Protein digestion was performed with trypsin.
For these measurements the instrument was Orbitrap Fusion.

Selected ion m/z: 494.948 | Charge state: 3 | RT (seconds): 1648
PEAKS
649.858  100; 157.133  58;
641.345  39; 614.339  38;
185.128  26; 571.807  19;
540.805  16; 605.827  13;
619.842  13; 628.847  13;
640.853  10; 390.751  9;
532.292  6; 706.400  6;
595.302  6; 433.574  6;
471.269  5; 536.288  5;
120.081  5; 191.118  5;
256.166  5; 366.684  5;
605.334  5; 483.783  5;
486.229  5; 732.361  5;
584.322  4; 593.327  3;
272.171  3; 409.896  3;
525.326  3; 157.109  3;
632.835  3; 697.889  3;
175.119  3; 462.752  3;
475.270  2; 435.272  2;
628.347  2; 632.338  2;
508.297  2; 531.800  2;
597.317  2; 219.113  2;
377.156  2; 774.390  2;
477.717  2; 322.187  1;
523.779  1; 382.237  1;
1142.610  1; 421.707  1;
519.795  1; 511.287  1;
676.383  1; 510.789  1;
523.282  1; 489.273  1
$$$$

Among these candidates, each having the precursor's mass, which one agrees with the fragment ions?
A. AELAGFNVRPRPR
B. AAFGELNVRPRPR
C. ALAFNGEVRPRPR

C. Matches among the b and y ions: 5 for A, 5 for B and 11 for C.

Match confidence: 99%
Peaks accounted for: {"175.119": "y1", "272.171": "y2", "525.326": "y4", "390.751": "y6 2+", "483.783": "y8 2+", "540.805": "y9 2+", "614.339": "y10 2+", "409.896": "y10 3+", "649.858": "y11 2+", "433.574": "y11 3+", "706.400": "y12 2+", "471.269": "y12 3+", "185.128": "b2", "256.166": "b3", "157.109": "y1-H2O", "508.297": "y4-NH3", "382.237": "y6-NH3 2+", "475.270": "y8-NH3 2+", "531.800": "y9-H2O 2+", "532.292": "y9-NH3 2+", "605.334": "y10-H2O 2+", "605.827": "y10-NH3 2+", "640.853": "y11-H2O 2+", "641.345": "y11-NH3 2+", "697.889": "y12-NH3 2+", "157.133": "a2", "489.273": "prec-NH3 3+", "191.118": "int AF-CO", "219.113": "int AF", "120.081": "immonium F"}